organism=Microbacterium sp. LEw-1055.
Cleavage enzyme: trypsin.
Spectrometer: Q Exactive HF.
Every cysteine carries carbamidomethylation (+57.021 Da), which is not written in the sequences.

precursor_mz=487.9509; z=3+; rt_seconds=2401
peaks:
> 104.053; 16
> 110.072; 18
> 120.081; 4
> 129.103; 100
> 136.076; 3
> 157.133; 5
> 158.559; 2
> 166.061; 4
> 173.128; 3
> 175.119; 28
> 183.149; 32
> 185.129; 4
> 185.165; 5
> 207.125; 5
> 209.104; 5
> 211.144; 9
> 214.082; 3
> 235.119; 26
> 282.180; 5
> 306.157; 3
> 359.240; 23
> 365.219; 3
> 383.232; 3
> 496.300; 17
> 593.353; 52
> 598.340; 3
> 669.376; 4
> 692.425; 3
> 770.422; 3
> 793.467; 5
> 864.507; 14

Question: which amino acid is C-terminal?
R = arginine.

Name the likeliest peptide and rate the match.
AGMKPIATVPHALR
Reliability: near certain

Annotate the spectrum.
* 104.053 = immonium M
* 110.072 = immonium H
* 157.133 = internal IA-CO
* 175.119 = y1
* 183.149 = internal PI-CO
* 185.129 = internal IA
* 207.125 = internal PH-CO
* 209.104 = internal HA
* 211.144 = internal PI
* 235.119 = internal PH
* 282.180 = internal PIA
* 306.157 = internal PHA
* 359.240 = y3
* 383.232 = internal PIAT
* 496.300 = y4
* 593.353 = y5
* 598.340 = b6
* 669.376 = b7
* 692.425 = y6
* 770.422 = b8
* 793.467 = y7
* 864.507 = y8

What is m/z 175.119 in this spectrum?
The signal at m/z 175.119 is annotated y1: the last residue (R), charge 1+.

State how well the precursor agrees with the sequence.
That is an error of +1.6 ppm, since the calculated m/z is 487.9501.